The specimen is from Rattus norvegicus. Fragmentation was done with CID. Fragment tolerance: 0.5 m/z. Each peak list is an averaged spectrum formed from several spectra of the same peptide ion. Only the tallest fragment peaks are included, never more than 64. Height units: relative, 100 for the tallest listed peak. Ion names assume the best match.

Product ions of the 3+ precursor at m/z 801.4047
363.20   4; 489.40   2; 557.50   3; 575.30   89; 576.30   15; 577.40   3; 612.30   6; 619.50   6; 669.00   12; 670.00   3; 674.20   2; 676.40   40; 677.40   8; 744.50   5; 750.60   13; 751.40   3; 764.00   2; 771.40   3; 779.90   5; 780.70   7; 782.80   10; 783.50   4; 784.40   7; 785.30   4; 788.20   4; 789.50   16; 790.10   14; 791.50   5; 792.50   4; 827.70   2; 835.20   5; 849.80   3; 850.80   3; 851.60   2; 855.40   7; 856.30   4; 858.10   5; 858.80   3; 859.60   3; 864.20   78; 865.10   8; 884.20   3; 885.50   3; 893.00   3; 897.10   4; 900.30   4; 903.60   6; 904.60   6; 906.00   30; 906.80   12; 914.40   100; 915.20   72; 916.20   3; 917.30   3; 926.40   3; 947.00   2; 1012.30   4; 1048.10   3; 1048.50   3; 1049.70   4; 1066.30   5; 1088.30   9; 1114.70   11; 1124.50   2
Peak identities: y3 = 363.20 | y5 = 575.30 | y6 = 676.40 | y7 = 789.50 | y8 = 903.60 | b11 2+ = 669.00 | b12 2+ = 750.60 | b14 2+ = 864.20 | b15 2+ = 914.40 | b19 2+ = 1114.70 | y7-H2O = 771.40 | y8-H2O = 885.50 | y5 iso1 = 576.30 | y6 iso1 = 677.40
Putative IDs:
  HQQPLLFMDLLYNLTPDGMR (confidence 99%)
Intensity explained: 55% | Bond coverage: 7 of 19 | Protein match: Cytochrome P450 4F1 (Cyp4f1, P33274) | Location: 236-255 | Organism: Rattus norvegicus